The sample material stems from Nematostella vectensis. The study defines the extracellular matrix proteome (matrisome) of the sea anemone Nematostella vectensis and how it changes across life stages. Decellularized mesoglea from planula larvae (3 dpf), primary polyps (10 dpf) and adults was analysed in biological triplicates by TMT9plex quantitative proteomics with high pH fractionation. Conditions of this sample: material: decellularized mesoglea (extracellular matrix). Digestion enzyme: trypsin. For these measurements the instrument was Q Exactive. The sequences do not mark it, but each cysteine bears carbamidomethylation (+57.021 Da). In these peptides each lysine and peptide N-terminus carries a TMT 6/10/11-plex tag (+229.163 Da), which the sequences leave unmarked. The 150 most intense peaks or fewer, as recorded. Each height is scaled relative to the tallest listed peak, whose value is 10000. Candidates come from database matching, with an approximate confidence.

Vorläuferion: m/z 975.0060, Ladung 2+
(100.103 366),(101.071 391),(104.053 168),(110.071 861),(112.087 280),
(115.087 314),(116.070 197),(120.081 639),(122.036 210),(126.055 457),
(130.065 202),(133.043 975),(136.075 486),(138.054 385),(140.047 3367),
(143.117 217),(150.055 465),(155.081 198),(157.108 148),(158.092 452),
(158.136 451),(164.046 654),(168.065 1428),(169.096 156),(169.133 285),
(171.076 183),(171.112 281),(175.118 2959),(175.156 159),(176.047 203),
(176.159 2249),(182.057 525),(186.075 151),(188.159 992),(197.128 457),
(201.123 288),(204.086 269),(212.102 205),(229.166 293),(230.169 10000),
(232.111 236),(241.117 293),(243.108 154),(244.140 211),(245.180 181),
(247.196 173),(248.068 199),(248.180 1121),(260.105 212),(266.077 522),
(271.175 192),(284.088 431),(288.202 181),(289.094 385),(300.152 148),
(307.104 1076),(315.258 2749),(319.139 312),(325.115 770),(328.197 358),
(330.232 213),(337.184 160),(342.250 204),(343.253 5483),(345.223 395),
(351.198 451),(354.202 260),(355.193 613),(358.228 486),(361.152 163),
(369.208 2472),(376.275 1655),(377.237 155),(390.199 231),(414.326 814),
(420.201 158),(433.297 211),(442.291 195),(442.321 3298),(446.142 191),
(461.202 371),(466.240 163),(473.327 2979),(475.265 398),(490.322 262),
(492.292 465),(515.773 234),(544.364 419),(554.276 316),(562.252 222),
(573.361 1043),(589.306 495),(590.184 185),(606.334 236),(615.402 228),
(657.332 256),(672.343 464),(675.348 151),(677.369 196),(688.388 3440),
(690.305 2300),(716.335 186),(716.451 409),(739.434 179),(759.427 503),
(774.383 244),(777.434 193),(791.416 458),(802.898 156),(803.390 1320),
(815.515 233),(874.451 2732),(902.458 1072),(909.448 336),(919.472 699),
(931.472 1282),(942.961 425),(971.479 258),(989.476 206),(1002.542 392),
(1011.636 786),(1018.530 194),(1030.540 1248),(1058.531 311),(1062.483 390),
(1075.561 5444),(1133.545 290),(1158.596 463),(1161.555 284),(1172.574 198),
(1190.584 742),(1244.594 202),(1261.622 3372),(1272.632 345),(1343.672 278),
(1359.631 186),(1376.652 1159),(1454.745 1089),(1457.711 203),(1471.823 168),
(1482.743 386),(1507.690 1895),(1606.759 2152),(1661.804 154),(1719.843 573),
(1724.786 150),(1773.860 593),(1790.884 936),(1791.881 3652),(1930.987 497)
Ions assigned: 175.118 y1 +R, 288.202 y2 +I, 345.223 y3 +G, 492.292 y4 +F, 606.334 y5 +N, 677.369 y6 +A, 791.416 y7 +N, 919.472 y8 +Q, 1018.530 y9 +V, 1075.561 y10 +G, 1190.584 y11 +D, 1261.622 y12 +A, 1376.652 y13 +D, 1507.690 y14 +M, 1606.759 y15 +V, 343.253 b1 +L, 442.321 b2 +V, 573.361 b3 +M, 688.388 b4 +D, 759.427 b5 +A, 874.451 b6 +D, 931.472 b7 +G, 1030.540 b8 +V, 1158.596 b9 +Q, 1272.632 b10 +N, 1343.672 b11 +A, 1457.711 b12 +N, 1661.804 b14 +FG, 157.108 y1-H2O, 158.092 y1-NH3, 271.175 y2-NH3, 328.197 y3-NH3, 475.265 y4-NH3, 589.306 y5-NH3, 774.383 y7-NH3, 1058.531 y10-NH3, 1172.574 y11-H2O, 1244.594 y12-NH3, 1359.631 y13-NH3, 315.258 a1, 414.326 a2, 1002.542 a8, 143.117 int GI-CO, 171.112 int GI, 243.108 int QN, 319.139 int NFG, 101.071 imm(Q), 104.053 imm(M), 112.087 imm(R-NH3), 120.081 imm(F), 230.169 tag ion
Ranked matches: {"LVMDADGVQNANFGIR": "99%"}
Formula: C81[13C]4H138N23[15N]O26S
Monoisotopic mass: 1948.0039 Da
Precursor mass error: -3.3 ppm
Share of listed intensity explained: 53%
From protein: EGF-like domain-containing protein (NEMVEDRAFT_v1g117798, A7SGX9)
Protein positions: 133-148
Observed mass: 1947.997 Da
Residues the ladder does not order: none